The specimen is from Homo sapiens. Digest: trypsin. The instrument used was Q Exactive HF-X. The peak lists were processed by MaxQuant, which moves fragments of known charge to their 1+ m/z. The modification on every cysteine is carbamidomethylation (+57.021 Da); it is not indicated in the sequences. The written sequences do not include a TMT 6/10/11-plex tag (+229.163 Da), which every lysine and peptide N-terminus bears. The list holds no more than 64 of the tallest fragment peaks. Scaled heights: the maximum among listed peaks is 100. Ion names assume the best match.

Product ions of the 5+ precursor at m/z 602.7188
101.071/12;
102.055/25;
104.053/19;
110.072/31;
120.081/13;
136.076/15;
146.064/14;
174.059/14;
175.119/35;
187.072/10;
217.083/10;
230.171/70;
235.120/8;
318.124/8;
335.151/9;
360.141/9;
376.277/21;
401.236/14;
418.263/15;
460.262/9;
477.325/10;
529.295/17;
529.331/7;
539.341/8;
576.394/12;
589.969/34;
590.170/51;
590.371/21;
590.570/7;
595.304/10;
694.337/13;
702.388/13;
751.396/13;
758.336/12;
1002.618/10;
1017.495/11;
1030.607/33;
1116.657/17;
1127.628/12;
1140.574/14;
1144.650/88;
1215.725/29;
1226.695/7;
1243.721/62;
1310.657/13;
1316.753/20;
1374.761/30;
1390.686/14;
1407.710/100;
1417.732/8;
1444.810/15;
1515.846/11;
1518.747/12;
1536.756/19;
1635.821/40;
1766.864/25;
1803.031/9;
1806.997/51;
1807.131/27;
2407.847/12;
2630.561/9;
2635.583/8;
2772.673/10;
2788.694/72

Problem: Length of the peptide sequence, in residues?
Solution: 22 residues long.

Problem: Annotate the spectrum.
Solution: 175.119 (y1), 335.151 (y2), 595.304 (y4), 751.396 (y6), 1017.495 (y8), 1310.657 (y10), 1407.710 (y11), 1536.756 (y12), 1635.821 (y13), 1766.864 (y14), 401.236 (b2), 529.295 (b3), 1030.607 (b6), 1144.650 (b7), 1243.721 (b8), 1374.761 (b9), 318.124 (y2-NH3), 1390.686 (y11-NH3), 1518.747 (y12-H2O), 1127.628 (b7-NH3), 1226.695 (b8-NH3), 1002.618 (a6), 1116.657 (a7), 1215.725 (a8), 187.072 (internal EG), 235.120 (internal PH), 529.331 (internal GKN), 101.071 (imm. Q), 102.055 (imm. E), 104.053 (imm. M), 110.072 (imm. H), 120.081 (imm. F), 230.171 (cleaved tag)

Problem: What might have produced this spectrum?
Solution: GNQSGKNVMVEPHRHEGVFICR, probability 99%